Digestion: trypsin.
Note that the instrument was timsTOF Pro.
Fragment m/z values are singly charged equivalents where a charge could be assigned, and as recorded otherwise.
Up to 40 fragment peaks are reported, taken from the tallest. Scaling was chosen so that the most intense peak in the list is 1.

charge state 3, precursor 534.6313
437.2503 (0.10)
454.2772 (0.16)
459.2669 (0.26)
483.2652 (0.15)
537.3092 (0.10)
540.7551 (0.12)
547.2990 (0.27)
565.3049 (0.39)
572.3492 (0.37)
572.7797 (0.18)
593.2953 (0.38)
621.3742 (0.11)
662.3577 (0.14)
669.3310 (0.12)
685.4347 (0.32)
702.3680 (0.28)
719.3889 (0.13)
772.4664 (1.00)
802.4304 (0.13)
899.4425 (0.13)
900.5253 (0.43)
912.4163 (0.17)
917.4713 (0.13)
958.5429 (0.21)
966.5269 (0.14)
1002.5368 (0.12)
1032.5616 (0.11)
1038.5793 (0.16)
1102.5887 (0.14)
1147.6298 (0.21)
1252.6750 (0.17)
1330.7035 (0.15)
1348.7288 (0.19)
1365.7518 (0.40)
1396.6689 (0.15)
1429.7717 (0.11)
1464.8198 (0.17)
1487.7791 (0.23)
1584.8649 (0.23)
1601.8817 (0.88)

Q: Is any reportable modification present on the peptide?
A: The answer is no.

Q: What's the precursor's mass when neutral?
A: Multiplying (m/z − 1.00728) by 3 gives a neutral mass of 1600.872 Da.

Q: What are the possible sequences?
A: HVISQHQSLLGNIR
Chance of being right: 99%
Other possibilities: none found

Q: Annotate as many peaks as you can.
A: 437.2503 b4 | 459.2669 y4 | 547.2990 b5-H2O | 565.3049 b5 | 572.3492 y5 | 685.4347 y6 | 702.3680 b6 | 772.4664 y7 | 899.4425 b8-H2O | 900.5253 y8 | 1147.6298 y10-H2O | 1252.6750 y11 | 1348.7288 y12-NH3 | 1365.7518 y12 | 1464.8198 y13 | 1601.8817 p

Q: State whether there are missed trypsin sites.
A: No.